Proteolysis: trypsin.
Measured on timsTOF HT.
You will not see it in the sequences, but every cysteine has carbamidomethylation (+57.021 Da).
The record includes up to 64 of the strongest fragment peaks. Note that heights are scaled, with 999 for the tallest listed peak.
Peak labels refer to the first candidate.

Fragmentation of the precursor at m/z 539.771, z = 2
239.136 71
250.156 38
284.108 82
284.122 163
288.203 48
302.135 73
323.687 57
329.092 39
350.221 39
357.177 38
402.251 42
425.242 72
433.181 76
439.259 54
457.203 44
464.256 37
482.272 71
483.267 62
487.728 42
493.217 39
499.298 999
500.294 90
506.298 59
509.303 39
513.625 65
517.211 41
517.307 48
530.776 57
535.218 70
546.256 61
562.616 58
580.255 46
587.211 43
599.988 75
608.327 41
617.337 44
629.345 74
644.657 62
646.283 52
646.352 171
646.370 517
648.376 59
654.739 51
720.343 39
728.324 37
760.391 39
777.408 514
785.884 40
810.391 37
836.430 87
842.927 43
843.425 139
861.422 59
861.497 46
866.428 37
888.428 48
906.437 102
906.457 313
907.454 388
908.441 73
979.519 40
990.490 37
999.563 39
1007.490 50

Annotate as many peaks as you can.
288.203: y2 +LR | 402.251: y3 +N | 499.298: y4 +P | 250.156: y4++ | 646.370: y5 +F | 323.687: y5++ | 777.408: y6 +M | 906.457: y7 +E | 1007.490: y8 +T | 302.135: b3 +ATE | 433.181: b4 +M | 482.272: y4-NH3 | 629.345: y5-NH3 | 760.391: y6-NH3 | 888.428: y7-H2O | 990.490: y8-NH3 | 284.122: b3-H2O | 530.776: prec-H2O++

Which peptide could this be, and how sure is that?
ATEMFPNLR
Confidence: almost certain, 99%
Other possibilities: none

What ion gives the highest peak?
m/z 499.298 is assigned as y4, that is, the last 4 residues (PNLR), charge 1+.

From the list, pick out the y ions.
y2, y3, y4, y5, y6, y7 and y8.

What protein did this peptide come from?
Phosphoglucomutase/phosphomannomutase (NEF87_004030, A0ABY6HW59), residues 216 to 224.